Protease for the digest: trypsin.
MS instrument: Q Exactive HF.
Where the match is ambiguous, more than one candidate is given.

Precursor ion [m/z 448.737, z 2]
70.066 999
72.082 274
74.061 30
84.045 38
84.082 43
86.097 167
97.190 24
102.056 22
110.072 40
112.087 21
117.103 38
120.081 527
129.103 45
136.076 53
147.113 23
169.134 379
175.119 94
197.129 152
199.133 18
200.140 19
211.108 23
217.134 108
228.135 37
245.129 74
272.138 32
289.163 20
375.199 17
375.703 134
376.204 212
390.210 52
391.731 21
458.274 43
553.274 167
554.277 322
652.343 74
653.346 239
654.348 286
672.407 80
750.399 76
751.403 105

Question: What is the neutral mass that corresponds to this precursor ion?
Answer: 895.459 Da [(m/z − 1.00728) × 2].

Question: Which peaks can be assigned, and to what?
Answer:
y1	175.119
y2	289.163
y3	390.210
y4	553.274
y5	652.343
y6²⁺	375.199
b2	245.129
y2-NH3	272.138
a2	217.134
int. PV-CO	169.134
int. PV	197.129
P immonium	70.066
V immonium	72.082
T immonium	74.061
R-NH3 immonium	112.087
F immonium	120.081
Y immonium	136.076

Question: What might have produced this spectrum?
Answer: FPVYTNR [99%]

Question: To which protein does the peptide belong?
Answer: Myosin heavy chain isoform L (Mhc, A0A1B1NJ80, Locusta migratoria), residues 134 to 140; number of other genes with the same peptide: 2.